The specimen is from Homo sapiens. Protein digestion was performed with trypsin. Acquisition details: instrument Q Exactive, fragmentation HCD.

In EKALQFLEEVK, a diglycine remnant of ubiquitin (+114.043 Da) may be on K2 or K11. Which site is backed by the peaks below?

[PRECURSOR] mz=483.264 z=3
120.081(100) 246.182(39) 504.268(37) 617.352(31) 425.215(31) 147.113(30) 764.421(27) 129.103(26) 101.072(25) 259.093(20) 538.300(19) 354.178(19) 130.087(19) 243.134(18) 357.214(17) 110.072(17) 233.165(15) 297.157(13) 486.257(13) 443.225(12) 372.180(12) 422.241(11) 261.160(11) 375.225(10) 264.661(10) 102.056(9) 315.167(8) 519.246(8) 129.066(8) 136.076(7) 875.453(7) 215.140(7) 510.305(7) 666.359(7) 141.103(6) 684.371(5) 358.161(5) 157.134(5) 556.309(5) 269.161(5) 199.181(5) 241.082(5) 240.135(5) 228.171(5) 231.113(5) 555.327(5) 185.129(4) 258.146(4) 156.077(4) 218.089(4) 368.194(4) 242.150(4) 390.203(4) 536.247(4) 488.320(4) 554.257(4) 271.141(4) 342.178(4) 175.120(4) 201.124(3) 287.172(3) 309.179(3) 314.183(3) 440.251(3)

The answer is K2, corresponding to EK(+114.04)ALQFLEEVK. Ion(s) y2 at 246.182, y4 at 504.268 and y5 at 617.352: match for K2, no match for K11.

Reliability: very strong
Assigned peaks: {"101.072": "immonium Q", "102.056": "a1", "120.081": "immonium F", "129.103": "y1-18", "130.087": "y1-17", "147.113": "y1", "157.134": "int(AL-28)", "185.129": "int(AL)", "215.140": "int(LE-28)", "228.171": "y2-18", "233.165": "int(FL-28)", "241.082": "int(EE-18)", "242.150": "int(LQ)", "243.134": "int(LE)", "246.182": "y2", "259.093": "int(EE)", "261.160": "int(FL)", "309.179": "y5(2+)", "314.183": "int(K(+114.04)A)", "354.178": "b2-18", "357.214": "y3-18", "358.161": "int(EEV)", "372.180": "int(LEE)", "375.225": "y3", "390.203": "int(FLE)", "425.215": "b3-18", "440.251": "y10(3+)", "443.225": "b3", "486.257": "y4-18", "504.268": "y4", "519.246": "int(FLEE)", "538.300": "b4-18", "555.327": "int(K(+114.04)ALQ)", "556.309": "b4", "617.352": "y5", "666.359": "b5-18", "684.371": "b5", "764.421": "y6", "875.453": "y7-17"}